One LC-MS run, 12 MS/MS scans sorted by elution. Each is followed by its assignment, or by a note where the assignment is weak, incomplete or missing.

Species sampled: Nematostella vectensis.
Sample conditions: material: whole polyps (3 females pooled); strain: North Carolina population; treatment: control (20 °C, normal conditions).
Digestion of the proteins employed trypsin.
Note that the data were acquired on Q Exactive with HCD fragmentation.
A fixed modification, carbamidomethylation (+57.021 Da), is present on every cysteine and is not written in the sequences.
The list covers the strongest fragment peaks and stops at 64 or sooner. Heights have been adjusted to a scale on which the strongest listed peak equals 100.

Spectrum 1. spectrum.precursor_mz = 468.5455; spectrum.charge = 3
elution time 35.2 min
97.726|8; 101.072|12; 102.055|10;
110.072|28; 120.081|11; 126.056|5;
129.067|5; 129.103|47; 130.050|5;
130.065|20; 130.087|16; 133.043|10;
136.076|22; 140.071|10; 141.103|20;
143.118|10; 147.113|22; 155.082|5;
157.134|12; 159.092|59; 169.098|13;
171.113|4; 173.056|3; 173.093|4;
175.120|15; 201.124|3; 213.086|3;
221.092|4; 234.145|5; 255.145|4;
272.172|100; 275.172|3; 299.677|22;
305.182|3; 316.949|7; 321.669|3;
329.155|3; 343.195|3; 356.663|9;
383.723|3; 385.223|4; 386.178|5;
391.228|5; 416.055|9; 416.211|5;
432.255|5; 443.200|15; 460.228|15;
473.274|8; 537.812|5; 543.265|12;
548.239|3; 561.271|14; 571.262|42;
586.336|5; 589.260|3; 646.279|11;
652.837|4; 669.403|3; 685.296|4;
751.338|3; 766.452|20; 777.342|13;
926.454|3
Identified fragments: 175.120 (y1 +R), 272.172 (y2 +P), 589.260 (y5 +DSD), 646.279 (y6 +G), 329.155 (b3 +RGD), 386.178 (b4 +G), 443.200 (b5 +G), 571.262 (b6 +Q), 255.145 (y2-NH3), 543.265 (a6), 101.072 (immonium Q), 159.092 (immonium W)
First choice: RGDGGQWGDSDPR picked at isotope +1
Chance of being right: 99%

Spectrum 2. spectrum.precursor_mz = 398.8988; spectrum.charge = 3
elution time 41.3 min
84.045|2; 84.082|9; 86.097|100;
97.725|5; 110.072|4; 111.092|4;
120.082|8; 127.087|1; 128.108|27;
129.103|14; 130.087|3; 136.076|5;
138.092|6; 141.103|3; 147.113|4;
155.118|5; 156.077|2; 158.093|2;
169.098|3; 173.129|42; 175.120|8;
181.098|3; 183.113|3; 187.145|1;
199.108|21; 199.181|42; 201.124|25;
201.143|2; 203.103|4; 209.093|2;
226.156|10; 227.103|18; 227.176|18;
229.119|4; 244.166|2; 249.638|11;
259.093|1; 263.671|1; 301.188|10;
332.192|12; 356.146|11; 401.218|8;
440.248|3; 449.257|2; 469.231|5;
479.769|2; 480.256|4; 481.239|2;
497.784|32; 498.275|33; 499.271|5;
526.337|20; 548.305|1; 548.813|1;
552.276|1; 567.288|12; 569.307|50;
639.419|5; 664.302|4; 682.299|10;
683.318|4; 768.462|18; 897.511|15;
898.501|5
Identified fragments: 147.113 (y1 +K), 244.166 (y2 +P), 301.188 (y3 +G), 526.337 (y5 +PK), 263.671 (y5 2+), 639.419 (y6 +L), 768.462 (y7 +E), 897.511 (y8 +E), 449.257 (y8 2+), 497.784 (y9 2+ +P), 332.192 (y9 3+), 548.305 (y10 2+ +T), 201.124 (b2 +VT), 129.103 (y1-H2O), 130.087 (y1-NH3), 226.156 (y2-H2O), 440.248 (y8-H2O 2+), 183.113 (b2-H2O), 173.129 (a2), 181.098 (int(TP-H2O)), 199.108 (int(TP)), 209.093 (int(PE-H2O)), 227.103 (int(PE)), 259.093 (int(EE)), 356.146 (int(PEE)), 469.231 (int(PEEL)), 84.045 (immonium E-H2O), 84.082 (immonium K-NH3), 86.097 (immonium L/I)
First choice: VTPEELPKGPK
Chance of being right: 99%

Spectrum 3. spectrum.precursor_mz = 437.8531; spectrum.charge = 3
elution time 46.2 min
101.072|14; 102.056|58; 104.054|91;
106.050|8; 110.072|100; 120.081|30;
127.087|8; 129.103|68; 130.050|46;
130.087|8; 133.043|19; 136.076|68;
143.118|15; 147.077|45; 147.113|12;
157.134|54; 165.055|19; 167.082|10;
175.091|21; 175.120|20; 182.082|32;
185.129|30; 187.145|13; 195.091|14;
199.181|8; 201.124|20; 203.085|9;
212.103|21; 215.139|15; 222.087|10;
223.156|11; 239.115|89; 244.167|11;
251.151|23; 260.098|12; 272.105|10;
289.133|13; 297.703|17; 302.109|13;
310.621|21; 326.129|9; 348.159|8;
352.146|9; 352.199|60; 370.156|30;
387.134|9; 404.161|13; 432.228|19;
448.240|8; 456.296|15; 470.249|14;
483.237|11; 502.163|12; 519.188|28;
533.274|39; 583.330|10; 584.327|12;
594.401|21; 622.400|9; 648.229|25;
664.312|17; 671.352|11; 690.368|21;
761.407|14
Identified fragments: 182.082 (y1 +Y), 432.228 (y3 +HL), 533.274 (y4 +T), 664.312 (y5 +M), 289.133 (b2 +CK), 404.161 (b3 +D), 519.188 (b4 +D), 260.098 (b4 2+), 648.229 (b5 +E), 272.105 (b2-NH3), 387.134 (b3-NH3), 502.163 (b4-NH3), 133.043 (a1), 352.146 (int(MTH-H2O)), 352.199 (int(THL)), 370.156 (int(MTH)), 483.237 (int(MTHL)), 102.056 (immonium E), 104.054 (immonium M), 110.072 (immonium H), 136.076 (immonium Y)
First choice: CKDDEMTHLY
Chance of being right: 99%

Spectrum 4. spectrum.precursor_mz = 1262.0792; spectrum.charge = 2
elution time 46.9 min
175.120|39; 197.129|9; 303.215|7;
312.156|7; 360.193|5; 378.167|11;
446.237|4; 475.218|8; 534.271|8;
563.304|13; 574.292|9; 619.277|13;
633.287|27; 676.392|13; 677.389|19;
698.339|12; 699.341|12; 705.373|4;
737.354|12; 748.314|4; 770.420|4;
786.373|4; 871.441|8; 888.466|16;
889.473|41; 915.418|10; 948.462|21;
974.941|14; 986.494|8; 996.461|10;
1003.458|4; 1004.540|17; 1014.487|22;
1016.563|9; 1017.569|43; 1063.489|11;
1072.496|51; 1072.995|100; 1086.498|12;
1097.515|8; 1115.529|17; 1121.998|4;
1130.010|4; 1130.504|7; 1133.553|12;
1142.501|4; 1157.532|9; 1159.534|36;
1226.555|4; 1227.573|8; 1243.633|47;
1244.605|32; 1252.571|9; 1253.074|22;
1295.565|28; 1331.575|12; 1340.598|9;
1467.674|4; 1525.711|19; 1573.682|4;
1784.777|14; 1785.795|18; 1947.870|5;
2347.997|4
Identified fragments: 175.120 (y1 +R), 303.215 (y2 +K), 705.373 (y5 +CEL), 948.462 (y7 +NE), 1063.489 (y8 +D), 1226.555 (y9 +Y), 1340.598 (y10 +N), 1525.711 (y12 +GK), 1784.777 (y15 +GSD), 1947.870 (y16 +Y), 1072.496 (y18 2+ +PV), 1130.010 (y19 2+ +D), 378.167 (b3 +VYD), 475.218 (b4 +P), 574.292 (b5 +V), 737.354 (b6 +Y), 1573.682 (b14), 1252.571 (p-NH3 2+), 312.156 (int(DPV)), 360.193 (int(PVY)), 619.277 (int(PVYGSD)), 1072.995 (y18 2+ 13C), 1130.504 (y19 2+ 13C), 1253.074 (p-NH3 2+ 13C), 1785.795 (y15 13C)
First choice: VYDPVYGSDGKNYDNECELKR picked at isotope +2
Chance of being right: 99%

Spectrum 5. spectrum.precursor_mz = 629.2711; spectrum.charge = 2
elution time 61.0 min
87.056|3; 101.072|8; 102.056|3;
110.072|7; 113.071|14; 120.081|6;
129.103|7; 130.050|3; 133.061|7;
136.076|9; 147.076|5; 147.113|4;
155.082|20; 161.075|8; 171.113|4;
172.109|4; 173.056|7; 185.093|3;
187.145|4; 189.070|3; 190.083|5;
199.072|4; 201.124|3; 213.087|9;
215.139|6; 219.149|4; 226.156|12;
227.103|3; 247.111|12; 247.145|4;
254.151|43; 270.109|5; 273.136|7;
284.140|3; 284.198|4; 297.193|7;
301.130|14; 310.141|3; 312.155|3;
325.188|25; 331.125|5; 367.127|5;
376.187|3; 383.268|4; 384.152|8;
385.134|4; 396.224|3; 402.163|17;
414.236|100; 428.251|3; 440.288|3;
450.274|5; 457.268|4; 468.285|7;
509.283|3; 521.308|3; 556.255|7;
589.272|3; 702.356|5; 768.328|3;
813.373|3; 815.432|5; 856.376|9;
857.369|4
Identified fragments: 133.061 (y1 +N), 190.083 (y2 +G), 402.163 (y4 +PD), 301.130 (b2 +HY), 856.376 (b7), 173.056 (y2-NH3), 384.152 (y4-H2O), 385.134 (y4-NH3), 273.136 (a2), 87.056 (immonium N), 110.072 (immonium H), 136.076 (immonium Y)
First choice: HYPWTGNPDGN
Chance of being right: 65%

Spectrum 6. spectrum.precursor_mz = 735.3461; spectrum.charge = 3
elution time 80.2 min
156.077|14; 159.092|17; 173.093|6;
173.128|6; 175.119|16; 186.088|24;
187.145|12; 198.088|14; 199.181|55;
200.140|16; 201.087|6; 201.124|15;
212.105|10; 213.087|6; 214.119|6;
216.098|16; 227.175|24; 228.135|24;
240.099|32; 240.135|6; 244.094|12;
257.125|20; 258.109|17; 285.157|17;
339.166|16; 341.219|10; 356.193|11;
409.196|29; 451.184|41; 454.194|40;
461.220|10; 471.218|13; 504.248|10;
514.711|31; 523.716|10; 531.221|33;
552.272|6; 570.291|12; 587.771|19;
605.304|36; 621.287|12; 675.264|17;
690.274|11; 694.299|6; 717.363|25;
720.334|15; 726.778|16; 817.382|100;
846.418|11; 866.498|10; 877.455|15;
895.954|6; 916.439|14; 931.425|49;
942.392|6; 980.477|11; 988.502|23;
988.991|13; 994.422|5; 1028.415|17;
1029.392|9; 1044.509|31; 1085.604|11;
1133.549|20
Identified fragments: 175.119 (y1 +R), 605.304 (y5), 720.334 (y6 +D), 817.382 (y7 +P), 409.196 (y7 2+), 931.425 (y8 +N), 1044.509 (y9 +L), 258.109 (b2 +QE), 570.291 (y10-H2O 2+), 240.099 (b2-H2O), 1028.415 (b9-H2O), 1029.392 (b9-NH3), 341.219 (int(LLN))
First choice: QEINDACQSLLNPDSSQQR picked at isotope +1
Chance of being right: 90%

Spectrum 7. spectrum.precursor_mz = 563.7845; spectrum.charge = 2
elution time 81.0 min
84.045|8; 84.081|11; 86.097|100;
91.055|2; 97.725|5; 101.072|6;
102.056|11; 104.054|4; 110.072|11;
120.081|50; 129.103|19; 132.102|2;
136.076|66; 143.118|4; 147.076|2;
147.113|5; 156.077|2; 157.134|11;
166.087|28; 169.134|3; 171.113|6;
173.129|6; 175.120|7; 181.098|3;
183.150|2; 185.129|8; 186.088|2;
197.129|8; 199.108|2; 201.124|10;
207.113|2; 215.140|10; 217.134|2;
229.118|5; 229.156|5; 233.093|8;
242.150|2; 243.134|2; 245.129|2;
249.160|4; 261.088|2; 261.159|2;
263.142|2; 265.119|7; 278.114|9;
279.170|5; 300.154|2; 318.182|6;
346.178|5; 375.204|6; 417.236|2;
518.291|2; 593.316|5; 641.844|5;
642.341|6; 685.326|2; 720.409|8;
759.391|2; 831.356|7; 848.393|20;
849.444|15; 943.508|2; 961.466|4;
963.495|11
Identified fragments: 166.087 (y1 +F), 279.170 (y2 +I), 720.409 (y6), 849.444 (y7 +E), 963.495 (y8 +N), 278.114 (b2 +YN), 848.393 (b7), 961.466 (b8 +I), 261.159 (y2-H2O), 261.088 (b2-NH3), 831.356 (b7-NH3), 201.124 (int(VE-CO)), 215.140 (int(EI-CO)), 229.118 (int(VE)), 243.134 (int(EI)), 84.045 (immonium E-H2O), 86.097 (immonium L/I), 102.056 (immonium E), 120.081 (immonium F), 136.076 (immonium Y)
First choice: YNEGRVEIF
Chance of being right: 95%

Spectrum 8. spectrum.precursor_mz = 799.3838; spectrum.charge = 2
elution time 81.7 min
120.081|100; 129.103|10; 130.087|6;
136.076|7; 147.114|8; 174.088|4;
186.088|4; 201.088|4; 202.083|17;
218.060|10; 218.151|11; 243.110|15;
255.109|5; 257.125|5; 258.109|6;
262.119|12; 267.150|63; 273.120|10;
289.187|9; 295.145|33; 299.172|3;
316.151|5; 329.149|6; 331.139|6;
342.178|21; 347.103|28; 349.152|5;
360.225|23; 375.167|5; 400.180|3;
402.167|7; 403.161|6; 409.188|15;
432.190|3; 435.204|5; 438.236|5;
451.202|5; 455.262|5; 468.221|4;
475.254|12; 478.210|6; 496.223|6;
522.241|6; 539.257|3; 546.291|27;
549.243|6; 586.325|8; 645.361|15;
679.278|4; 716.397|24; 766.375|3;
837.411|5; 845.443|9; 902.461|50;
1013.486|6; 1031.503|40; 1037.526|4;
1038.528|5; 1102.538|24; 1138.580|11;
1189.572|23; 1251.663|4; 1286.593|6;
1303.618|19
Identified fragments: 147.114 (y1 +K), 438.236 (y3 +YQ), 766.375 (y6 +NVD), 837.411 (y7 +A), 1037.526 (y9 +SL), 1138.580 (y10 +T), 1251.663 (y11 +I), 218.060 (b2 +CG), 347.103 (b3 +E), 129.103 (y1-H2O), 130.087 (y1-NH3), 136.076 (immonium Y), 1038.528 (y9 13C)
First choice: CGEITSLANVDYQK
Chance of being right: 90%

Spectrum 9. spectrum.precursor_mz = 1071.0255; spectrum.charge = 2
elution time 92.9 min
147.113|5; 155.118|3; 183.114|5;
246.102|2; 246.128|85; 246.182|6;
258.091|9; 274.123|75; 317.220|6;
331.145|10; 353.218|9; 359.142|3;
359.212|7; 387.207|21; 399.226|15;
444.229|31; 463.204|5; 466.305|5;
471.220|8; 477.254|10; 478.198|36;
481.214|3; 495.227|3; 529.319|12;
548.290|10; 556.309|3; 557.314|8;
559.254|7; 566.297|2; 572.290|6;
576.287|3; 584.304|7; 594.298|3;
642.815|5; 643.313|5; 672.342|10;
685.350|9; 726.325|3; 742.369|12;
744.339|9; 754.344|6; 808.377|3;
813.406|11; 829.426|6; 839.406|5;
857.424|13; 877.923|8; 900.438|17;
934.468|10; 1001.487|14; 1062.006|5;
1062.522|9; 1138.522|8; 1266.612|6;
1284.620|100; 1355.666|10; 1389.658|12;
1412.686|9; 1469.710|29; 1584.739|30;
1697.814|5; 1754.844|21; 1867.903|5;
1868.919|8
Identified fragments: 147.113 (y1 +K), 246.182 (y2 +V), 317.220 (y3 +A), 477.254 (y4 +C), 548.290 (y5 +A), 685.350 (y6 +H), 742.369 (y7 +G), 813.406 (y8 +A), 900.438 (y9 +S), 1001.487 (y10 +T), 1284.620 (y12 +PW), 642.815 (y12 2+), 1355.666 (y13 +A), 1412.686 (y14 +G), 1469.710 (y15 +G), 1584.739 (y16 +D), 1697.814 (y17 +L), 1754.844 (y18 +G), 877.923 (y18 2+), 1867.903 (y19 +I), 934.468 (y19 2+), 274.123 (b2 +CI), 387.207 (b3 +I), 444.229 (b4 +G), 557.314 (b5 +L), 672.342 (b6 +D), 857.424 (b9 +GGA), 1266.612 (y12-H2O), 839.406 (b9-H2O), 246.128 (a2), 359.212 (a3), 529.319 (a5), 829.426 (a9), 1062.006 (p-H2O 2+), 1062.522 (p-NH3 2+), 331.145 (int(CAV)), 399.226 (int(IGLD)), 643.313 (y12 2+ 13C), 1868.919 (y19 13C)
First choice: CIIGLDGGAPWTSAGHACAVK
Chance of being right: 99%

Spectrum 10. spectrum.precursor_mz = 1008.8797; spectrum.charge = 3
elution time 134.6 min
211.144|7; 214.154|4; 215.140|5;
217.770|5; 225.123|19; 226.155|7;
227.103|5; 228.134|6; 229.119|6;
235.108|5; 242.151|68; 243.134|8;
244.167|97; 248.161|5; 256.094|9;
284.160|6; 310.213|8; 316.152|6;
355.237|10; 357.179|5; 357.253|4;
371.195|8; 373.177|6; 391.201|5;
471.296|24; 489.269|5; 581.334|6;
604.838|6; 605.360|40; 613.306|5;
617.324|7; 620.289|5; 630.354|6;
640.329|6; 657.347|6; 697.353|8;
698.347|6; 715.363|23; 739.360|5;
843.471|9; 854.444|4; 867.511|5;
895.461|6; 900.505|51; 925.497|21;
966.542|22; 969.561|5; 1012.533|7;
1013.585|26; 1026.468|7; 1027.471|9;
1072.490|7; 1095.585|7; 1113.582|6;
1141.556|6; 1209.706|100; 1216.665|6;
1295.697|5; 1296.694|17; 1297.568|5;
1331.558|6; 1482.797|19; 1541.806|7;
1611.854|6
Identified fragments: 244.167 (y2 +PK), 357.253 (y3 +I), 471.296 (y4 +N), 843.471 (y7 +CLV), 900.505 (y8 +G), 1013.585 (y9 +L), 1209.706 (y11 +PV), 605.360 (y11 2+), 1482.797 (y14 +GSE), 1611.854 (y15 +E), 242.151 (b2 +LQ), 355.237 (b3 +I), 715.363 (b7), 925.497 (b9 +PI), 1012.533 (b10 +S), 1113.582 (b11 +T), 1541.806 (b15), 226.155 (y2-H2O), 225.123 (b2-NH3), 697.353 (b7-H2O), 698.347 (b7-NH3), 1095.585 (b11-H2O), 1295.697 (b13-H2O), 1296.694 (b13-NH3), 214.154 (a2), 211.144 (int(PI)), 215.140 (int(TL)), 227.103 (int(EP)), 228.134 (int(NI)), 229.119 (int(VE)), 310.213 (int(PVL)), 316.152 (int(SVE))
First choice: LQISGSEPISTLSVEGSEPVLGCLVNIPK picked at isotope +1
Chance of being right: 99%

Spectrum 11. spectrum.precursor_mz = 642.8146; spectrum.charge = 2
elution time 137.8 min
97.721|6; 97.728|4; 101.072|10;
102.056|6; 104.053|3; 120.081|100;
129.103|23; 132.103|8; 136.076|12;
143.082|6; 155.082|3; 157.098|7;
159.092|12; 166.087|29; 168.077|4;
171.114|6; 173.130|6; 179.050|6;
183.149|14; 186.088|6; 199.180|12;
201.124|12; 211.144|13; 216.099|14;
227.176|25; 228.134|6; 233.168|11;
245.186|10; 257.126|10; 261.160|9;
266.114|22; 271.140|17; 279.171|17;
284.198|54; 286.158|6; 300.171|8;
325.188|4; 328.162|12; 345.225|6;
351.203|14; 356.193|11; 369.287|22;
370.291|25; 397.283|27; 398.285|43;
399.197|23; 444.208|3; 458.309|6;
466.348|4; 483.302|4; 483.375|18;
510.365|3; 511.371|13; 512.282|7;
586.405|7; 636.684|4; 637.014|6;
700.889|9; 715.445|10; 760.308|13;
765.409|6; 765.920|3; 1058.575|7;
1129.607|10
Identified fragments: 166.087 (y1 +F), 279.171 (y2 +L), 216.099 (b2 +SQ), 444.208 (b4 +LD), 760.308 (b7 +SND), 261.160 (y2-H2O), 101.072 (immonium Q), 120.081 (immonium F)
First choice: SQLDSNDVFLF
Chance of being right: 80%

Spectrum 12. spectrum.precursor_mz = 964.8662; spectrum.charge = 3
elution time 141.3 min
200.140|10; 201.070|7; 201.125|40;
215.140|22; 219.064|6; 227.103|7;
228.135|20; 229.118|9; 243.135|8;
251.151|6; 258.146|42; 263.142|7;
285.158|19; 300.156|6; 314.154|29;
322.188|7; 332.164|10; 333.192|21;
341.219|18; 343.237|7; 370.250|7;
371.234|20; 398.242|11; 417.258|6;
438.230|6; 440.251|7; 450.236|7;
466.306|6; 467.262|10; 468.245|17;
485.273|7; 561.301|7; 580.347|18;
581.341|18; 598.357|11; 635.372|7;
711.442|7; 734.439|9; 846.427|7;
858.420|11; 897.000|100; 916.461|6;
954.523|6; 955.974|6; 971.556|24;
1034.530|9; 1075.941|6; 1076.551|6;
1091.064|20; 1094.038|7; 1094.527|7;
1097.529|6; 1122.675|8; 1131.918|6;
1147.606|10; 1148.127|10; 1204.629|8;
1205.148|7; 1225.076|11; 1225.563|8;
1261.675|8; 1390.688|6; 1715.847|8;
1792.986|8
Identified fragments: 333.192 (y2 +WK), 561.301 (y4 +EV), 971.556 (y8), 1792.986 (y15), 897.000 (y15 2+), 954.523 (y16 2+ +D), 1034.530 (y17 2+ +C), 1091.064 (y18 2+ +I), 1147.606 (y19 2+ +I), 201.125 (b2 +SL), 258.146 (b3 +G), 371.234 (b4 +L), 485.273 (b5 +N), 598.357 (b6 +L), 711.442 (b7 +I), 467.262 (b5-H2O), 468.245 (b5-NH3), 580.347 (b6-H2O), 581.341 (b6-NH3), 343.237 (a4), 200.140 (int(LN-CO)), 227.103 (int(PE)), 228.135 (int(LN)), 229.118 (int(EV)), 285.158 (int(GLN)), 341.219 (int(LNL)), 398.242 (int(LGLN))
First choice: SLGLNLIICDPPEEQKLPILSEVWK picked at isotope +1
Chance of being right: 99%